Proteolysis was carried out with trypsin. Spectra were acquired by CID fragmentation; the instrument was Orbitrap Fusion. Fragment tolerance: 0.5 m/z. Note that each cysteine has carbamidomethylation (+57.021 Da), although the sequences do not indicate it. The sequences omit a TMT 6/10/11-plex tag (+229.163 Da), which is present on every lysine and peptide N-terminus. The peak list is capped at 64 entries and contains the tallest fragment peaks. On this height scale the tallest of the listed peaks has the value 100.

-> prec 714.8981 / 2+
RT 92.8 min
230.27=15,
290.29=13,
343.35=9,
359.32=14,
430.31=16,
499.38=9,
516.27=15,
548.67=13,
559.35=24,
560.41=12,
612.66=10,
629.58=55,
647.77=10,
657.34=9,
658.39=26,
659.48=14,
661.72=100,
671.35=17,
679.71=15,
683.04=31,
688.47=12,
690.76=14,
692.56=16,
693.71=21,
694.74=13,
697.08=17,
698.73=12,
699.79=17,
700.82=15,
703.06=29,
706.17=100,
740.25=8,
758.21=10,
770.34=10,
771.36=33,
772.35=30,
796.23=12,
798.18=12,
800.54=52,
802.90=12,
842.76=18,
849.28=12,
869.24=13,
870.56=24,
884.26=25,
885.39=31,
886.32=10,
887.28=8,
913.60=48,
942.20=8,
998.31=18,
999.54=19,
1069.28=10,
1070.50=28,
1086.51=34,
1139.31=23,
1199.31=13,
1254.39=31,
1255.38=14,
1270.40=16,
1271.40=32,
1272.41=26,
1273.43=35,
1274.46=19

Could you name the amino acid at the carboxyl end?
R (arginine).

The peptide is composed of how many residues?
It contains 10 residues.

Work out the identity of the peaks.
y2 at 290.29 | b1 at 343.35 | b2 at 430.31 | y4 at 516.27 | y5 at 629.58 | b4 at 671.35 | precursor-18^2 at 706.17 | y6 at 758.21 | b5 at 800.54 | b6 at 913.60 | y8 at 999.54 | y9 at 1086.51

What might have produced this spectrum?
LSLQELPEDR
Reliability: 99%
Other candidates: none